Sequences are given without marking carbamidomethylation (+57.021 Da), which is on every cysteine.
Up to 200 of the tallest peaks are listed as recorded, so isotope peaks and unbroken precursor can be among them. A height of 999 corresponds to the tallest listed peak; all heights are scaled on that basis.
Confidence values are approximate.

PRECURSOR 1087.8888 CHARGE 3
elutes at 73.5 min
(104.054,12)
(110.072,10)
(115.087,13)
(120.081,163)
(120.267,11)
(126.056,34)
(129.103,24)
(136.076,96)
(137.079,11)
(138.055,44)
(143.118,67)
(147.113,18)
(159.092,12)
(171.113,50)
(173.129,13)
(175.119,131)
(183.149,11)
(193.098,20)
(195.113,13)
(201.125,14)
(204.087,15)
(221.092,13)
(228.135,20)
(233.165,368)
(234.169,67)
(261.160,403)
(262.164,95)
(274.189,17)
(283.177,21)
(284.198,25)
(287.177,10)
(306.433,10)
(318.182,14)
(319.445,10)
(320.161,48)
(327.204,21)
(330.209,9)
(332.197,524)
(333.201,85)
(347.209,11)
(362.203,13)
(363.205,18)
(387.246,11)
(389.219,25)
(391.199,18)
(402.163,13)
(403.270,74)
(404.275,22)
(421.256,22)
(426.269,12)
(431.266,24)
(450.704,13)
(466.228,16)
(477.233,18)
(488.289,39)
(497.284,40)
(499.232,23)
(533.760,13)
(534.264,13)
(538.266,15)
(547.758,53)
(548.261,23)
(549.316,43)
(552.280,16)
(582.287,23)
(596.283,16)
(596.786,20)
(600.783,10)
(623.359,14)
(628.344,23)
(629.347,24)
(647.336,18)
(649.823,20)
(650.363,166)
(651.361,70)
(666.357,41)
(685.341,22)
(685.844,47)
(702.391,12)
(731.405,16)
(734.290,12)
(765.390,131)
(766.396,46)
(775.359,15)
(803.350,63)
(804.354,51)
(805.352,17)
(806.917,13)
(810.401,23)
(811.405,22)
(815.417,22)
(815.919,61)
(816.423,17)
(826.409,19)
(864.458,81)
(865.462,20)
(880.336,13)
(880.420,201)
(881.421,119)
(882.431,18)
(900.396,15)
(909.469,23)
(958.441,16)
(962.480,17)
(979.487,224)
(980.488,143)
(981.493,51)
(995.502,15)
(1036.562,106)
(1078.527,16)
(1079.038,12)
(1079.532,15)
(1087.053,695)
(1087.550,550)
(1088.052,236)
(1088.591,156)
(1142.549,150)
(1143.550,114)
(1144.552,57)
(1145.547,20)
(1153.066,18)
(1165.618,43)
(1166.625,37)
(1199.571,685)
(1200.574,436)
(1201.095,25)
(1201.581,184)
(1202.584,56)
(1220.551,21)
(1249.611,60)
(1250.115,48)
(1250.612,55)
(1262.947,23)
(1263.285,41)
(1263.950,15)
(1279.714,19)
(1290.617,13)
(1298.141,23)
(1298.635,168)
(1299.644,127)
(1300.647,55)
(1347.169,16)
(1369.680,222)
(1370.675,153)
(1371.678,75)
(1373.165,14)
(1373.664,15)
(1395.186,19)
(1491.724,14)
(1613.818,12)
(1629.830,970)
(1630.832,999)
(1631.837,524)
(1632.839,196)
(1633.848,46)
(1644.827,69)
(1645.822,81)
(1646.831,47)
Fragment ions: y1 +R (175.119), y2 +V (274.189), y3 +F (421.256), y4 +Q (549.316), y5 +T (650.363), y6 +D (765.390), y7 +D (880.420), y8 +V (979.487), y9 +Y (1142.549), y10 +G (1199.571), y11 +V (1298.635), y11++ (649.823), y12 +A (1369.680), y12++ (685.341), y14 +FI (1629.830), y14++ (815.417), b8-H2O (962.480), b23-NH3++ (1298.141), int AV-CO (143.118), int AV (171.113), int GY-CO (193.098), int GY (221.092), int AVG (228.135), int FI-CO (233.165), int FI (261.160), int IAV (284.198), int VGY (320.161), int FIA (332.197), int AVGY (391.199), int FIAV (431.266), imm F (120.081), imm Y (136.076), imm Y isotope (137.079), int FI-CO isotope (234.169), int FI isotope (262.164), int FIA isotope (333.201), y5 isotope (651.361), y6 isotope (766.396), y7 isotope (881.421), y7 2nd isotope (882.431), y8 isotope (980.488), y8 2nd isotope (981.493), y9 isotope (1143.550), y9 2nd isotope (1144.552), y9 3rd isotope (1145.547), y10 isotope (1200.574), y10 2nd isotope (1201.581), y10 3rd isotope (1202.584), y11 isotope (1299.644), y11 2nd isotope (1300.647), y12 isotope (1370.675), y12 2nd isotope (1371.678), y14 isotope (1630.832), y14 2nd isotope (1631.837), y14 3rd isotope (1632.839)
What it could be:
  (ac)-FYTSVSRPGRGEPRFIAVGYVDDTQFVR 0.90
Modifications: acetylation on the N-terminus; Elemental formula: C148H221N41O43; Theoretical neutral mass: 3260.6367 Da; Error: +2.4 ppm; Intensity explained: 68%; Observed mass: 3260.645 Da; Stretches of unproven order: F1-R14, F15-I16

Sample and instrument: Sample source (organism): Homo sapiens. The sample: material: kidney tissue; method: LC-MS/MS, Q Exactive HF. Fragmentation method: HCD.